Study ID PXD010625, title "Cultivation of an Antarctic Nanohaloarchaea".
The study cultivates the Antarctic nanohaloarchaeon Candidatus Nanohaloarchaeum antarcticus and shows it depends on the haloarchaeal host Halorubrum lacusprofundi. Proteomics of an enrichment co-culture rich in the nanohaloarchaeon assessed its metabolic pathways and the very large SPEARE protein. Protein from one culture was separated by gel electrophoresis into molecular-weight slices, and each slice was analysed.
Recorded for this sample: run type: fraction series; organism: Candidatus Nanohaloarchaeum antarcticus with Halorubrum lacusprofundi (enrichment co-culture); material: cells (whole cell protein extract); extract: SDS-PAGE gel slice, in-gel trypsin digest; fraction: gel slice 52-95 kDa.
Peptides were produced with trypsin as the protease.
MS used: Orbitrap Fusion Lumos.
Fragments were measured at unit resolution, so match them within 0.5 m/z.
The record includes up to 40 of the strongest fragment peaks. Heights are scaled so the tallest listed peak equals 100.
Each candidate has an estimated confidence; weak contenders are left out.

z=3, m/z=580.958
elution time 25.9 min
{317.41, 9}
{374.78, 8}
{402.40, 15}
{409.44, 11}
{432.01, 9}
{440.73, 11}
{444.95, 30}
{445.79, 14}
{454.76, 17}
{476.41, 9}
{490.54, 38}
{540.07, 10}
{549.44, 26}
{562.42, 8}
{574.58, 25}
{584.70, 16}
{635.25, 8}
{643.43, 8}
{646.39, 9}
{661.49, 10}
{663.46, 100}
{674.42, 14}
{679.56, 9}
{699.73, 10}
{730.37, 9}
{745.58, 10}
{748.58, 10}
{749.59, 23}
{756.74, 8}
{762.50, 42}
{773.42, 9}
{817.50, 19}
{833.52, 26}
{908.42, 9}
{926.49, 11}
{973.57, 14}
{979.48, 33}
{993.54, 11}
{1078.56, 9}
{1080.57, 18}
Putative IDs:
#1 LHSHSVSC(cam)AVNFVQR, probability 99%
Chemical formula: C74H117N25O22S; Explained intensity: 59%; Cleavages seen: 8 of 14; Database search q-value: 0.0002; Observed mass: 1739.852 Da; Order taken from the database: L1-S5, V13-R15
Labelled peaks:
  402.40 y3
  549.44 y4
  663.46 y5
  762.50 y6
  833.52 y7
  993.54 y8
  1080.57 y9
  562.42 b5
  748.58 b7
  374.78 b7^2
  908.42 b8
  454.76 b8^2
  979.48 b9
  490.54 b9^2
  1078.56 b10
  540.07 b10^2
  646.39 y5-17
  643.43 b6-18
  661.49 b6 or b12-18^2